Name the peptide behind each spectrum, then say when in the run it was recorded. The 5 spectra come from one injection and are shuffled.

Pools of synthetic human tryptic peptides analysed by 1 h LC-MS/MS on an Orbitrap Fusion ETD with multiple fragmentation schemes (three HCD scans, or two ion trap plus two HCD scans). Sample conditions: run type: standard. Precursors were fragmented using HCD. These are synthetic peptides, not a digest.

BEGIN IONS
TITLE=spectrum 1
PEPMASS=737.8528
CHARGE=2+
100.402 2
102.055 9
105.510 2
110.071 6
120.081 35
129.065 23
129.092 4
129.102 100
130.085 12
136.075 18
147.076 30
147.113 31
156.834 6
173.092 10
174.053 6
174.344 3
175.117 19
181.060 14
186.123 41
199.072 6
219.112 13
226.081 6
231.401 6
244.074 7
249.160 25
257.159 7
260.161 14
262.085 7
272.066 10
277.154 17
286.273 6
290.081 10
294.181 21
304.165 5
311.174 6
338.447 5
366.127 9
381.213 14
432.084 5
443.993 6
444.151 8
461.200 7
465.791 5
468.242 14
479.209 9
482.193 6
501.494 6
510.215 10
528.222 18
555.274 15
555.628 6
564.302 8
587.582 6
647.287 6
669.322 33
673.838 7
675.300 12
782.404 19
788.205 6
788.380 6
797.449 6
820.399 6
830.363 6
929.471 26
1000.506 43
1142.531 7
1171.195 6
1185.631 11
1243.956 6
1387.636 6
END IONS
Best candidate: EC[Carbamidomethyl]GKAFINSSSFK, near certain
Assignments:
ion	m/z
a1+	102.055
imm F	120.081
y1-H2O+	129.102
y1-NH3+	130.085
y1+	147.113
int. GKA	257.159
a2+	262.085
b2-H2O+	272.066
y2-NH3+	277.154
b2+	290.081
y2+	294.181
y3+	381.213
y4+	468.242
b5-H2O+	528.222
y5+	555.274
y6+	669.322
b6-H2O+	675.300
y7+	782.404
b7-H2O+	788.380
y8+	929.471
y9+	1000.506
y11+	1185.631
Retention time: 28.1 min

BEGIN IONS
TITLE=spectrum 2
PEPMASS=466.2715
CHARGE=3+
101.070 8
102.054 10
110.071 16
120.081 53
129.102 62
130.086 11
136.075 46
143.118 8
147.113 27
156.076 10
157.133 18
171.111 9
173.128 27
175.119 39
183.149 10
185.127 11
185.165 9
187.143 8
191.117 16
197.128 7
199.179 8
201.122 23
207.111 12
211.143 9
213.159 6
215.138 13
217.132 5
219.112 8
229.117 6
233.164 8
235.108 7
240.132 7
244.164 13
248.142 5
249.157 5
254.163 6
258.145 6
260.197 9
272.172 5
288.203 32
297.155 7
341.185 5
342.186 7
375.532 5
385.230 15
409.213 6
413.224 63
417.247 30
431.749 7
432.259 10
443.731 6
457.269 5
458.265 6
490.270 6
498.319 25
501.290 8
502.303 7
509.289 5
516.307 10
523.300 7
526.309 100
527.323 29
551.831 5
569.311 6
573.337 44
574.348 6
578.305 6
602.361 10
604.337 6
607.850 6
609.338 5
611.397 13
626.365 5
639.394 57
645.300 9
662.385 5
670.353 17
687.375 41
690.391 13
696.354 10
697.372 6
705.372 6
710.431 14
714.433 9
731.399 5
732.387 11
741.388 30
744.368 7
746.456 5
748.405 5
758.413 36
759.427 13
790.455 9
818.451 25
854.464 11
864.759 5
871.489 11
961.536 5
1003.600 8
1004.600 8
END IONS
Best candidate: RANALLANGVELR, near certain
Assignments:
ion	m/z
imm E	102.054
y1+	175.119
y2+	288.203
b3+	342.186
a4+	385.230
b4+	413.224
y3+	417.247
b5-NH3+	509.289
y4+	516.307
b5+	526.309
y5+	573.337
a6+	611.397
b6+	639.394
y6-NH3+	670.353
y6+	687.375
b7+	710.431
y7-NH3+	741.388
y7+	758.413
y8-NH3+	854.464
y8+	871.489
Retention time: 33.4 min

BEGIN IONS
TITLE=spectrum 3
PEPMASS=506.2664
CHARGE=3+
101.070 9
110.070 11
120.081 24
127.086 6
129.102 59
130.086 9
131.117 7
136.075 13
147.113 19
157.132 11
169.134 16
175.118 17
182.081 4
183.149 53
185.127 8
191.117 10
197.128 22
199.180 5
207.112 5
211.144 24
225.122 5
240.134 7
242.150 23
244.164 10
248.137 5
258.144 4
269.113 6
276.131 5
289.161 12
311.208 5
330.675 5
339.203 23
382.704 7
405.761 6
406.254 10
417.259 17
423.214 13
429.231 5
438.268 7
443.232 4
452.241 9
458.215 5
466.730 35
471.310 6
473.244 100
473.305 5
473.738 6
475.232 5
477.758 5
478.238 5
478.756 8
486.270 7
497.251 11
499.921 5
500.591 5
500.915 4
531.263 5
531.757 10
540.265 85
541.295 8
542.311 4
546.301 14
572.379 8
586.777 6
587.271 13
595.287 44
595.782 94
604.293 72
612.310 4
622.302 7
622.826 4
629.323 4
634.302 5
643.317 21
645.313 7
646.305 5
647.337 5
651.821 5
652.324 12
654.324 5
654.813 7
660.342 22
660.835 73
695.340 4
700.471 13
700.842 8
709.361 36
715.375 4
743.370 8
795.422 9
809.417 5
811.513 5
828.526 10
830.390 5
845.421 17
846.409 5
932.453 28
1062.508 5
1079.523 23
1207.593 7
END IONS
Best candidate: VPLQFSGQNEKNR, near certain
Assignments:
ion	m/z
imm Q	101.070
imm F	120.081
a2+	169.134
y1+	175.118
int. PL-CO	183.149
b2+	197.128
int. PL	211.144
int. EK-H2O	240.134
int. LQ	242.150
int. QF-CO	248.137
int. EK	258.144
int. QF	276.131
y2+	289.161
y5++	330.675
int. PLQ	339.203
y3+	417.259
y7++	423.214
b4+	438.268
y8-NH3++	458.215
y8++	466.730
y12+++	473.244
int. PLQF	486.270
p-NH3+++	500.591
y9-H2O++	531.263
y9-NH3++	531.757
y9++	540.265
y4+	546.301
y10-H2O++	595.287
y10-NH3++	595.782
y10++	604.293
y5-NH3+	643.317
y11-NH3++	652.324
y5+	660.342
y11++	660.835
y12-NH3++	700.842
y12++	709.361
y7+	845.421
y8+	932.453
y9+	1079.523
y10+	1207.593
Retention time: 24.3 min

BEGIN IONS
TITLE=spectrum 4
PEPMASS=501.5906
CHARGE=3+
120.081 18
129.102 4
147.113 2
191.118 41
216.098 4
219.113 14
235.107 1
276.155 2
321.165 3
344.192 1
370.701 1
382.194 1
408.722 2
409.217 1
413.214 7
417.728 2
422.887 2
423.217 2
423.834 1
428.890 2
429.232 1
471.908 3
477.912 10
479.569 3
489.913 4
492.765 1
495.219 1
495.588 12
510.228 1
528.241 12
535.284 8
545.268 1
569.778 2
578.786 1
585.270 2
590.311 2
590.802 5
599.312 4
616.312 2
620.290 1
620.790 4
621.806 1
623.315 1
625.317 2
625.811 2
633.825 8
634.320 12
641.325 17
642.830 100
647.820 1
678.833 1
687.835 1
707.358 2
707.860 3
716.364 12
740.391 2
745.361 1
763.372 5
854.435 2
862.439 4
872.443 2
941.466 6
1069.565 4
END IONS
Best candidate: AFSQKSNVIDHEK, near certain
Assignments:
ion	m/z
imm F	120.081
y1-H2O+	129.102
y1+	147.113
a2+	191.118
int. SQ	216.098
b2+	219.113
int. FS	235.107
y2+	276.155
y5++	321.165
int. SQK	344.192
y6++	370.701
b7++	382.194
y3+	413.214
y11+++	428.890
y12+++	477.912
int. IDHE	495.219
p-H2O+++	495.588
y4-H2O+	510.228
y4+	528.241
y9++	535.284
b5-NH3+	545.268
y10-H2O++	590.311
y10-NH3++	590.802
y10++	599.312
y5-H2O+	623.315
y11-H2O++	633.825
y11-NH3++	634.320
y5+	641.325
y11++	642.830
b12++	678.833
y12-H2O++	707.358
y12-H2O++ iso1	707.860
y12++	716.364
y6+	740.391
b7-H2O+	745.361
b7+	763.372
y7+	854.435
b8+	862.439
y8+	941.466
y9+	1069.565
Retention time: 16.3 min

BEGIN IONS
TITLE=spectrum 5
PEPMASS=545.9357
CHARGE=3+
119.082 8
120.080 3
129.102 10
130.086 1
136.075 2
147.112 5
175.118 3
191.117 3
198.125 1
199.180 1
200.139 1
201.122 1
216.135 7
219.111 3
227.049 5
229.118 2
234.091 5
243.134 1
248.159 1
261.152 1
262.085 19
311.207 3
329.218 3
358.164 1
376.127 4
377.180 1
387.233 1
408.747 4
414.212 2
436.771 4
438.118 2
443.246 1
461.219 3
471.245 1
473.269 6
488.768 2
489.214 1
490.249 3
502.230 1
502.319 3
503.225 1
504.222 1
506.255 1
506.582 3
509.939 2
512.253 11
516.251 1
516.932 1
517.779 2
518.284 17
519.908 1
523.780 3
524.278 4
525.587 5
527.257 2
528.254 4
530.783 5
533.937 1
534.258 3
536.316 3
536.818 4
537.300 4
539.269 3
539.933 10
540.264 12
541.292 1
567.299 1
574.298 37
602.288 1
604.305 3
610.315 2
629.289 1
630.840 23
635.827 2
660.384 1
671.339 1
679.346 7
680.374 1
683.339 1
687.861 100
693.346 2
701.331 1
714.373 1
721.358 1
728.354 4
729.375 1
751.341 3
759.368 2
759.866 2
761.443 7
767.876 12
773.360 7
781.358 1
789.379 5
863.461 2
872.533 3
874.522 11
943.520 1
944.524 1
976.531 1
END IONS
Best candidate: TC[Carbamidomethyl]NISDEC[Carbamidomethyl]RLLVR, near certain
Assignments:
ion	m/z
y1+	175.118
int. IS	201.122
a2+	234.091
b2+	262.085
b3+	376.127
y6++	408.747
a4+	461.219
y7++	473.269
b4+	489.214
y12+++	512.253
y8++	530.783
p-H2O+++	539.933
p-NH3+++	540.264
y9++	574.298
y10++	630.840
y11-NH3++	679.346
y11++	687.861
y12-NH3++	759.368
y12-NH3++ iso1	759.866
y12++	767.876
Retention time: 32.1 min